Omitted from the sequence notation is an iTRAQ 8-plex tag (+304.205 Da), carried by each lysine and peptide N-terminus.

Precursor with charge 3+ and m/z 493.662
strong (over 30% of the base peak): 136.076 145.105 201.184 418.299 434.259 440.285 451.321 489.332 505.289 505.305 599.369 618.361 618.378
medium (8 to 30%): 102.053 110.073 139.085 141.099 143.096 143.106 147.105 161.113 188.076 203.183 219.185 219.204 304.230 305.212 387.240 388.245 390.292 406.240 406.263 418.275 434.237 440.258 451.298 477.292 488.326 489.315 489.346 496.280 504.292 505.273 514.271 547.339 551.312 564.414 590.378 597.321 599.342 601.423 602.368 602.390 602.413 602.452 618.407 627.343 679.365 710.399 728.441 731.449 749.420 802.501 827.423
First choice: LAIEAILK (0.99)
Formula: C55[13C]14H123N15[15N]2O17
Intensity explained: 19%
Backbone bonds with an ion: 7 of 7
Species: Thermococcus eurythermalis
Order not fixed by the main ion series: none
Matched peaks:
mz,ion
102.053,imm(E)
305.212,cleaved tag
390.292,a1
418.299,b1
451.321,y1
489.332,b2
564.414,y2
602.413,b3
731.449,b4
802.501,b5

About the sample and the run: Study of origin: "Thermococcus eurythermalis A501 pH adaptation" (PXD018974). Source species: Thermococcus eurythermalis. The sample was digested using trypsin. The spectra were recorded on TripleTOF 5600.